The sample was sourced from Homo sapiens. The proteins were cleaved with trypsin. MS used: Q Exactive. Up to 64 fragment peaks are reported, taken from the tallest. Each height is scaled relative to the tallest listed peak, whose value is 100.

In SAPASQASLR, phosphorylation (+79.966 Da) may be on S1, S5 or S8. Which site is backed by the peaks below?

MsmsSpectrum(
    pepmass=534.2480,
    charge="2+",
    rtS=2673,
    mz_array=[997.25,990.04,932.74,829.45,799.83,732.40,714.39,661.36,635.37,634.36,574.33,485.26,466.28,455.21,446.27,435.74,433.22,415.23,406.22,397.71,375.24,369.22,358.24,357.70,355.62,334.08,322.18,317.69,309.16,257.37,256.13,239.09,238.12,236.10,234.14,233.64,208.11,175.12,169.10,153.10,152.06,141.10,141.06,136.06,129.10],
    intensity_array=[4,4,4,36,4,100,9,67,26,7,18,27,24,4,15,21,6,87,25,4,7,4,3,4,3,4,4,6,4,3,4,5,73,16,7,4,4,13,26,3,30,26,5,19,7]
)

y8 2+ at 415.23, y6 at 661.36 and y7 at 732.40 will fit S1 but will not fit S5. A modification at S1 accounts for y8 2+ at 415.23, y6 at 661.36 and y7 at 732.40, whereas one at S8 does not. Modification site S1, peptide S[Phospho]APASQASLR.

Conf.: near certain
Matched peaks:
141.06: b2-H3PO4
141.10: internal-AP-CO
169.10: internal-AP
175.12: y1
238.12: b3-H3PO4
309.16: b4-H3PO4
322.18: y6-H2O 2+
357.70: y7-H2O 2+
375.24: y3
406.22: y8-H2O 2+
415.23: y8 2+
446.27: y4
485.26: p-H3PO4 2+
574.33: y5
661.36: y6
714.39: y7-H2O
732.40: y7
829.45: y8